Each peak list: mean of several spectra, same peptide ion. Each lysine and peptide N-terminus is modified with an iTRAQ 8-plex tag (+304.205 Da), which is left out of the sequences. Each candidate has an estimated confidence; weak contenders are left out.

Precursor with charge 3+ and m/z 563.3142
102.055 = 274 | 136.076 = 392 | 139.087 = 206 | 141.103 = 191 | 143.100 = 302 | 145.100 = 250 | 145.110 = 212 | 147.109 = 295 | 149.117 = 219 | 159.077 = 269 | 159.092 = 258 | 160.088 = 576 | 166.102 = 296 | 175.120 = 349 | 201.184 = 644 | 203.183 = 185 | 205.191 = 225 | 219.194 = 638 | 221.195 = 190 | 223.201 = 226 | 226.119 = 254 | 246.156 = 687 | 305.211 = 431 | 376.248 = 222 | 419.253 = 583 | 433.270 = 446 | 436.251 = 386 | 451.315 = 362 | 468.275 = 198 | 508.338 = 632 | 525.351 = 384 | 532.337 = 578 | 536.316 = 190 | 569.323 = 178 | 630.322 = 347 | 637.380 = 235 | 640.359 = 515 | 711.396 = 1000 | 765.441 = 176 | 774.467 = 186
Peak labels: 175.120 = y1+, 246.156 = y2+, 630.322 = y6+, 419.253 = b1+, 532.337 = b2+, 774.467 = b4+, 102.055 = imm E, 305.211 = tag ion
Rank 1: NIIEANVATPDAR (firm, 99%)
Modified residues: only the fixed ones
Monoisotopic mass: 1686.9208 Da
Matched intensity: 24%
Cleavages seen: 6 of 12
Source protein: 6,7-dimethyl-8-ribityllumazine synthase (ribE, P61714)

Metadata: The sample analysed here came from Escherichia coli. The spectra were recorded with HCD fragmentation.